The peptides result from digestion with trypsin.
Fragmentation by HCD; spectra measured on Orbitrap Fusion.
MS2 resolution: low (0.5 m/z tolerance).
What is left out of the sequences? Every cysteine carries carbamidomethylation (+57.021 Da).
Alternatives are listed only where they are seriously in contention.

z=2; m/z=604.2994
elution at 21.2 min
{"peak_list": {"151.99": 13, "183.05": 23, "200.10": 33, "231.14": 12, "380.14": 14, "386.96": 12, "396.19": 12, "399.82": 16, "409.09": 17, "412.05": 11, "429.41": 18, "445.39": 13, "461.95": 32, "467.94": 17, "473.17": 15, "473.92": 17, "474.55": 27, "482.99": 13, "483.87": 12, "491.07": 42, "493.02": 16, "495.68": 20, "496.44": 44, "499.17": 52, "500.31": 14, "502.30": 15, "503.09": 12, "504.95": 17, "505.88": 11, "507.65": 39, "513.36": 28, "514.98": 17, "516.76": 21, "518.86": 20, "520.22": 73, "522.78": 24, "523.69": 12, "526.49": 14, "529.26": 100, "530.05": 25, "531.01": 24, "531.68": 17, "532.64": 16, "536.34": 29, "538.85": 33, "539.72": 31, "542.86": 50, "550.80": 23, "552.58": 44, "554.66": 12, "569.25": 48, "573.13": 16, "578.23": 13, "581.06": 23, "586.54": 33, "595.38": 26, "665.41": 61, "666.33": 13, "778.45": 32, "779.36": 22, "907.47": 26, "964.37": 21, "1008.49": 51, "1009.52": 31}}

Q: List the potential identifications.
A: AQTEISSSQTR
Confidence: near certain

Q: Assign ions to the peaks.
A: 183.05 is b2-NH3; 200.10 is b2; 412.05 is b4-H2O; 473.17 is y4-H2O; 491.07 is y4; 504.95 is y9²⁺; 569.25 is y10²⁺; 578.23 is y5; 595.38 is precursor-H2O²⁺; 665.41 is y6; 666.33 is y6 M+1; 778.45 is y7; 907.47 is y8; 1008.49 is y9; 1009.52 is y9 M+1

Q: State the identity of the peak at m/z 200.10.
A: That peak, m/z 200.10, is b2: the first 2 residues (AQ), charge 1+.

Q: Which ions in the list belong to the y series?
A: y4, y5, y6, y7, y8, y9 and y10.

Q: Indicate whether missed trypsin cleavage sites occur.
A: No missed cleavages.